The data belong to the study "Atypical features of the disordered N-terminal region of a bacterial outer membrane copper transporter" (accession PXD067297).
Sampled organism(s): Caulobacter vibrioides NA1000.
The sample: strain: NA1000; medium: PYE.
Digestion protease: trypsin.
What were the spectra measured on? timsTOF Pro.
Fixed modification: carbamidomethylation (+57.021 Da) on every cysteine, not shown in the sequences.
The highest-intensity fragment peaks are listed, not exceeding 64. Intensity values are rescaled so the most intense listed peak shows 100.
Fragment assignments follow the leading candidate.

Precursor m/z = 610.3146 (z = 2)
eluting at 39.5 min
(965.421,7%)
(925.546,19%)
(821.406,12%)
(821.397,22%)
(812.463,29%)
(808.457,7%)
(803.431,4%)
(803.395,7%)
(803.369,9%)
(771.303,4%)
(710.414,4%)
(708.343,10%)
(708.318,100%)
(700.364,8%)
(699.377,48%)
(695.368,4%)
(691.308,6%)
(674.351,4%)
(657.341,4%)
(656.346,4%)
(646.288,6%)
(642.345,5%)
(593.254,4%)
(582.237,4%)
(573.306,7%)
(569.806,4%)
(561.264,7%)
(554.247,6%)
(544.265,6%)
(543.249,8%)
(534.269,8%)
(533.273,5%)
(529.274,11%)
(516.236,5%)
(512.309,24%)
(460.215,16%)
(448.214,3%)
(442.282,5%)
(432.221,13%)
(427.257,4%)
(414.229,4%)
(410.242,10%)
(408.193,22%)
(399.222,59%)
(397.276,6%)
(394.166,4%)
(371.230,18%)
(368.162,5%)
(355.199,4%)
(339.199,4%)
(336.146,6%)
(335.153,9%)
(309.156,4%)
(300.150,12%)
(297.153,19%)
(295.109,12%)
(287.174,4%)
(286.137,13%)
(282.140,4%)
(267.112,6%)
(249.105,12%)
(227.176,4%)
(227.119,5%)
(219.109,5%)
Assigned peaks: 249.105 = y2; 286.137 = b3; 297.153 = internal-PGAA; 371.230 = a4; 394.166 = y3-H2O; 399.222 = b4; 460.215 = internal-PGAAY; 512.309 = b5; 554.247 = y5; 561.264 = internal-PGAAYT; 593.254 = y6-H2O; 708.318 = y7; 803.395 = y8-H2O; 808.457 = b9; 821.406 = y8
First choice: ADVILPGAAYTE
Estimated confidence: 99%
Alternatives: none
Modified residues: none; Elemental formula: C55H86N12O19; Explained intensity: 44%; Backbone bonds with an ion: 6 of 11; Specificity: one end was not made by the enzyme; Residues whose order the peaks leave open: A1-V3, P6-G7, T11-E12